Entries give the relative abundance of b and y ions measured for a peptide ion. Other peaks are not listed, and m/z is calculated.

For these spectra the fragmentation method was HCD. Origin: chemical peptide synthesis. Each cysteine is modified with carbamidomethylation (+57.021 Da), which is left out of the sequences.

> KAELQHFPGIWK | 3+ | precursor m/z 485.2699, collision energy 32
'147.113','200' = y1; '200.139','20' = b2; '300.679','140' = y5 2+; '329.182','30' = b3; '333.192','470' = y2; '354.195','300' = b6 2+; '374.213','20' = y6 2+; '427.730','70' = b7 2+;
'442.266','60' = b4; '442.742','90' = y7 2+; '446.276','40' = y3; '503.298','130' = y4; '504.767','130' = b9 2+; '561.309','40' = b10 2+; '563.314','40' = y9 2+; '570.325','230' = b5;
'600.350','999' = y5; '627.835','30' = y10 2+; '654.348','10' = b11 2+; '663.354','180' = y11 2+; '707.383','400' = b6; '747.419','190' = y6; '854.452','90' = b7; '884.478','80' = y7;
'1008.526','30' = b9; '1012.536','10' = y8; '1121.610','40' = b10; '1125.620','10' = y9

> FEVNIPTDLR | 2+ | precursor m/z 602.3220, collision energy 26
'175.119','10' = y1; '277.118','420' = b2; '288.203','130' = y2; '376.187','80' = b3; '464.267','20' = y8 2+; '490.230','140' = b4; '601.330','999' = y5; '603.314','130' = b5;
'714.414','120' = y6; '828.457','330' = y7; '927.526','300' = y8; '1056.568','20' = y9

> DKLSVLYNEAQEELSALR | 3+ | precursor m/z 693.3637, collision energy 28
'175.119','130' = y1; '244.129','90' = b2; '280.182','30' = y5 2+; '288.203','120' = y2; '357.213','100' = b3; '359.240','240' = y3; '409.224','10' = y7 2+; '444.245','70' = b4;
'446.272','759' = y4; '467.256','30' = b8 2+; '473.254','90' = y8 2+; '508.772','70' = y9 2+; '531.777','180' = b9 2+; '543.314','280' = b5; '559.356','639' = y5; '567.295','30' = b10 2+;
'630.315','30' = y11 2+; '631.325','30' = b11 2+; '656.398','350' = b6; '688.399','689' = y6; '695.846','50' = b12 2+; '711.847','60' = y12 2+; '760.367','60' = b13 2+; '768.389','50' = y13 2+;
'817.441','999' = y7; '819.461','350' = b7; '933.504','120' = b8; '945.500','759' = y8; '1016.537','340' = y9; '1062.547','230' = b9; '1133.584','190' = b10; '1145.580','80' = y10;
'1259.623','60' = y11; '1261.642','60' = b11

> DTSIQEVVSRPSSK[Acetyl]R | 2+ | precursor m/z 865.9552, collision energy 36
'175.119','260' = y1; '217.082','80' = b2; '304.114','160' = b3; '417.198','70' = b4; '430.241','40' = y7 2+; '432.257','30' = y3; '479.775','20' = y8 2+; '529.309','240' = y9 2+;
'593.831','30' = y10 2+; '616.341','400' = y5; '657.860','30' = y11 2+; '674.299','30' = b6; '714.402','30' = y12 2+; '757.918','90' = y13 2+; '808.442','999' = y14 2+; '859.474','30' = y7;
'1115.569','70' = b10; '1556.792','20' = b14

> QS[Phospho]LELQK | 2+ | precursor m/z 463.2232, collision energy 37
'147.113','999' = y1; '275.171','509' = y2; '296.064','50' = b2; '388.255','639' = y3; '409.148','30' = b3; '517.298','559' = y4; '538.191','90' = b4; '630.382','110' = y5

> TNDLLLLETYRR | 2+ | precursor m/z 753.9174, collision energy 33
'175.119','400' = y1; '216.098','120' = b2; '331.125','629' = b3; '419.233','40' = y6 2+; '444.209','310' = b4; '475.775','100' = y7 2+; '494.283','30' = y3; '532.317','80' = y8 2+;
'557.293','150' = b5; '588.859','999' = y9 2+; '595.331','160' = y4; '646.372','120' = y10 2+; '670.377','70' = b6; '703.394','90' = y11 2+; '724.374','110' = y5; '783.461','20' = b7;
'837.458','160' = y6; '950.542','170' = y7; '1063.626','80' = y8; '1176.710','10' = y9; '1291.737','20' = y10; '1332.716','110' = b11

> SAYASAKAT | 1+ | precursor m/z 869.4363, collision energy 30
'159.076','70' = b2; '319.198','559' = y3; '322.140','779' = b3; '390.235','220' = y4; '393.177','480' = b4; '477.267','220' = y5; '480.209','280' = b5; '548.304','160' = y6;
'551.246','250' = b6; '679.341','160' = b7; '750.378','999' = b8

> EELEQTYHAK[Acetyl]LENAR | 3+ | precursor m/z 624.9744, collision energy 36
'175.119','110' = y1; '246.156','50' = y2; '259.092','240' = b2; '360.199','150' = y3; '372.177','30' = b3; '489.242','210' = y4; '490.767','659' = y8 2+; '572.299','170' = y9 2+;
'602.326','320' = y5; '622.823','220' = y10 2+; '686.852','80' = y11 2+; '751.373','210' = y12 2+; '772.431','500' = y6; '807.915','140' = y13 2+; '843.468','999' = y7; '872.437','10' = y14 2+;
'980.527','569' = y8; '1143.591','190' = y9; '1244.638','100' = y10